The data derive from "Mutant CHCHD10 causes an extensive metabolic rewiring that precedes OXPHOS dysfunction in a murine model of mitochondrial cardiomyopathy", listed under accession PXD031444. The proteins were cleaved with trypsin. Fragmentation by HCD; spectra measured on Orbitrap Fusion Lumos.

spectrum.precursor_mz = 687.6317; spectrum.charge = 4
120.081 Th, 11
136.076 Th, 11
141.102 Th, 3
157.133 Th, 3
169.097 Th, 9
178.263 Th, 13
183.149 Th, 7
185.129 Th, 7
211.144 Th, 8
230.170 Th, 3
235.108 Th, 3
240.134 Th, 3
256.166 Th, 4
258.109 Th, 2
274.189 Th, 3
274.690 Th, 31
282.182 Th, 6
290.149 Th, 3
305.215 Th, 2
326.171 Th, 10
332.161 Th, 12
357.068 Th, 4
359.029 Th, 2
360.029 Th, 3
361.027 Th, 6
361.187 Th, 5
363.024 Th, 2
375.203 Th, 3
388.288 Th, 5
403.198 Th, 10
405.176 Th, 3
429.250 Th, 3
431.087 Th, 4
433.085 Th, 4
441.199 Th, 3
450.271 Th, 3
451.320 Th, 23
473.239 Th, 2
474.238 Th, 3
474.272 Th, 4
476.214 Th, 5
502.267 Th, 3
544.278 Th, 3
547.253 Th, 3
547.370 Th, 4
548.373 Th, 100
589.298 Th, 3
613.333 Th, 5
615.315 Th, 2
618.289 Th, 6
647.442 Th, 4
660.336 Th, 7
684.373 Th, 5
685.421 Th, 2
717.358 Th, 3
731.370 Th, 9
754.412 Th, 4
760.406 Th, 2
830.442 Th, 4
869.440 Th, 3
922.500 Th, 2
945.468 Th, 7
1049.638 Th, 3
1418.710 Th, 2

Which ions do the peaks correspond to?
y1 +K[TMTpro] 451.320
y2 +P 548.373
y2^2 274.690
y3 +V 647.442
y7 1049.638
b2 +IA 185.129
b3 +A 256.166
b5 +FA 474.272
b6 +D 589.298
b7 +A 660.336
b8 +A 731.370
b9 +V 830.442
b10 +D 945.468
a2 157.133
internal AP-CO 141.102
internal AP 169.097
internal PI-CO 183.149
internal PI 211.144
internal AY 235.108
internal APA 240.134
internal ADA 258.109
internal PLA 282.182
internal AAF 290.149
internal DPI 326.171
internal PAY 332.161
internal AAFA 361.187
internal APAY 403.198
internal AFAD 405.176
internal FPLA 429.250
internal DPID 441.199
internal PLAPA 450.271
internal PIDF 473.239
internal PAYAV 502.267
internal PLAPAY 613.333
immonium F 120.081
immonium Y 136.076
whole tag 305.215

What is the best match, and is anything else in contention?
{"IAAFADAAVDPIDFPLAPAYAVPK[TMTpro]": 0.99}

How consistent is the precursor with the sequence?
We calculate m/z 687.6299, so the error is +2.6 ppm.

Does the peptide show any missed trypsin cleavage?
There are none.